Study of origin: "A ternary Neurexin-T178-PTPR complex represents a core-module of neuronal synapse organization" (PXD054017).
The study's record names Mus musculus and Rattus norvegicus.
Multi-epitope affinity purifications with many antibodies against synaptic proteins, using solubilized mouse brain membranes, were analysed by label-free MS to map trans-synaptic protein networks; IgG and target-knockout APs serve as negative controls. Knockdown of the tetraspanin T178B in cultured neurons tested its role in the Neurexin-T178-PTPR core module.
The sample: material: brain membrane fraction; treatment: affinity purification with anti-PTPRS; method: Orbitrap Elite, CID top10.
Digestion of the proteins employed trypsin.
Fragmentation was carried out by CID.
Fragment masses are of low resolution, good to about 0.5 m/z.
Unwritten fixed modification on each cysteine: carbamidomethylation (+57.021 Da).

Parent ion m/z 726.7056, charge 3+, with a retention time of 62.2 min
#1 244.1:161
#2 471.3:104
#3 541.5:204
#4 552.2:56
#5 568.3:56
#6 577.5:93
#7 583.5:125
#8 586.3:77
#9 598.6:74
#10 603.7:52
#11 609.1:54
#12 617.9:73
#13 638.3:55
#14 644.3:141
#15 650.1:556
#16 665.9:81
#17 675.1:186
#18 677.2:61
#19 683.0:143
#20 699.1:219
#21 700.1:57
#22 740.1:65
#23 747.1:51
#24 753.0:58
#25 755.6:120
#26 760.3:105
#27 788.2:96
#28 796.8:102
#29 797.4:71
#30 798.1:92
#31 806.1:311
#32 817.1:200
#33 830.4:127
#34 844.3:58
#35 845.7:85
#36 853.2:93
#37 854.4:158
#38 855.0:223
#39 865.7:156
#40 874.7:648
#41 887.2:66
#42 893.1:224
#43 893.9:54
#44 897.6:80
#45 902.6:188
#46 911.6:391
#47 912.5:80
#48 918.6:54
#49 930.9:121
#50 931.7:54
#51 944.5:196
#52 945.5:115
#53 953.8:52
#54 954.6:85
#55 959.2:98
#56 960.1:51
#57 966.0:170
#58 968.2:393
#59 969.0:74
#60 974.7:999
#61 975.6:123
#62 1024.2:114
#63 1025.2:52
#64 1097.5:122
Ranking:
  MVSLHTLSLDHNMIDNIPK (confident)
PTMs: none | Molecular formula: C94H156N26O29S2 | Theoretical neutral mass: 2177.0973 Da | Mass error: -1.1 ppm | Matched intensity: 65% | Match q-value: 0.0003 | Observed mass: 2177.095 Da | Order not fixed by the main ion series: S8-D10, M13-I14, P18-K19
Peak identities: 244.1 y2, 471.3 y4, 541.5 y9 2+, 583.5 y15 3+, 586.3 y5, 617.9 b11 2+, 650.1 y17 3+, 665.9 b12-H2O 2+, 675.1 b12 2+, 683.0 y18 3+, 699.1 y12 2+, 755.6 y13 2+, 796.8 b14 2+ or y14-H2O 2+, 806.1 y14 2+, 830.4 y7, 854.4 b15 2+, 874.7 y15 2+, 902.6 b16-H2O 2+, 911.6 b16 2+, 930.9 y16 2+, 944.5 y8, 945.5 y8 iso1, 959.2 b17-H2O 2+, 968.2 b17 2+, 974.7 y17 2+, 1024.2 y18 2+, 1097.5 b10